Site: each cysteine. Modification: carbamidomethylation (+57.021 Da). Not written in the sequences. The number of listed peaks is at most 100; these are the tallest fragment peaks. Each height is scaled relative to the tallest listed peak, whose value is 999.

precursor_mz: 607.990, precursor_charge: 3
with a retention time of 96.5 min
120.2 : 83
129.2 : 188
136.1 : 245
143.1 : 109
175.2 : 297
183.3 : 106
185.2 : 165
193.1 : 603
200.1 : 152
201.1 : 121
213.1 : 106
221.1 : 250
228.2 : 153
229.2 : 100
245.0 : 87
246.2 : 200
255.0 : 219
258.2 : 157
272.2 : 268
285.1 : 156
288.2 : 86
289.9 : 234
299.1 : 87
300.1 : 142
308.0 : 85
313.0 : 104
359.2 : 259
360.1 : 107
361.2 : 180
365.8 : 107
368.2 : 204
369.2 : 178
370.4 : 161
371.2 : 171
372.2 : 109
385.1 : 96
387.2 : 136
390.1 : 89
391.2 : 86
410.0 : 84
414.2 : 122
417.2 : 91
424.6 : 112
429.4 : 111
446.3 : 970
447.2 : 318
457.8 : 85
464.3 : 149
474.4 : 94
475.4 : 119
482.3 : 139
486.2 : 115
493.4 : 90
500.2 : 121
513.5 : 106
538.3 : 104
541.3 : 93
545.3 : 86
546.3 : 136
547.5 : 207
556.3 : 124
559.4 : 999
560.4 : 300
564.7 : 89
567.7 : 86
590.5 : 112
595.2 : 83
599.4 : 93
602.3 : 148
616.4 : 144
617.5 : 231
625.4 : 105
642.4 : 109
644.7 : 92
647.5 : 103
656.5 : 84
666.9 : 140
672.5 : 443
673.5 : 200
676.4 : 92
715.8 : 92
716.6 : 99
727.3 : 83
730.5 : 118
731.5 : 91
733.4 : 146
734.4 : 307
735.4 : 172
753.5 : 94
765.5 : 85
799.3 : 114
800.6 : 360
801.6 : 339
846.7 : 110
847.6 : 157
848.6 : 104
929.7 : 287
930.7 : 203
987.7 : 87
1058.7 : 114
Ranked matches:
1) GYSALMAAQEQLLSLAR, probability 0.99
Mods: none; Monoisotopic mass: 1820.9455 Da; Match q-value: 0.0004; Precursor neutral mass: 1820.948 Da; Order not shown by the fragments: G1-Y2, S3-A8
Explained peaks:
- 175.2: y1
- 246.2: y2
- 359.2: y3
- 446.3: y4
- 559.4: y5
- 672.5: y6
- 800.6: y7
- 929.7: y8
- 221.1: b2
- 765.5: b8
- 228.2: y2-H2O
- 361.2: b4-H2O
- 193.1: a2
- 136.1: Y immonium
- 560.4: y5 isotope
- 673.5: y6 isotope
- 930.7: y8 isotope

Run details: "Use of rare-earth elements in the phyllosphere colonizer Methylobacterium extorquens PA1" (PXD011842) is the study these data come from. The sample is from Methylorubrum extorquens PA1. Sample details: strain: PA1; material: bacterial cells. Peptides were generated by digestion with trypsin. Data were collected with HCD fragmentation on Orbitrap Fusion. Fragment m/z values are accurate only to about 0.5.